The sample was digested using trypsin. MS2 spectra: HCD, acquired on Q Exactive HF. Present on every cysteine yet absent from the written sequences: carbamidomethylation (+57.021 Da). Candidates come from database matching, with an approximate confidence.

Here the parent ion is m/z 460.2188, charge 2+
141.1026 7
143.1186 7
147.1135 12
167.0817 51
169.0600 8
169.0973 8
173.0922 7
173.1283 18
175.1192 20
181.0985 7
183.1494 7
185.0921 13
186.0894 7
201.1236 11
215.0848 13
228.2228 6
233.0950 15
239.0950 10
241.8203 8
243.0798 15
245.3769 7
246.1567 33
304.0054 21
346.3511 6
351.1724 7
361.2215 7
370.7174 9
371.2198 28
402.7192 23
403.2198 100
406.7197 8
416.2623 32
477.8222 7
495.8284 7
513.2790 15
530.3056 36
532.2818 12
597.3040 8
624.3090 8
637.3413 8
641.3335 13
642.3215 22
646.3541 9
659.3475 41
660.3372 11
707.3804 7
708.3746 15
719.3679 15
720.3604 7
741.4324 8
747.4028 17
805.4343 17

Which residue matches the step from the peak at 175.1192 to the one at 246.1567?
A residue mass of 71.0371, that of alanine (A), matches the observed gap of 71.0375.

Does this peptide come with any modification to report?
No modification to report.

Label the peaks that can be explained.
175.1192 → y1 +R
246.1567 → y2 +A
416.2623 → y4 +GL
530.3056 → y5 +N
659.3475 → y6 +E
513.2790 → y5-NH3
641.3335 → y6-H2O
642.3215 → y6-NH3
243.0798 → b2-H2O
233.0950 → a2

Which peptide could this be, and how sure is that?
1. EMENGLAR, probability 0.99

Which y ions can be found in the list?
y1, y2, y4, y5 and y6.

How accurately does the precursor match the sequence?
Computed m/z 460.2187, giving +0.1 ppm error.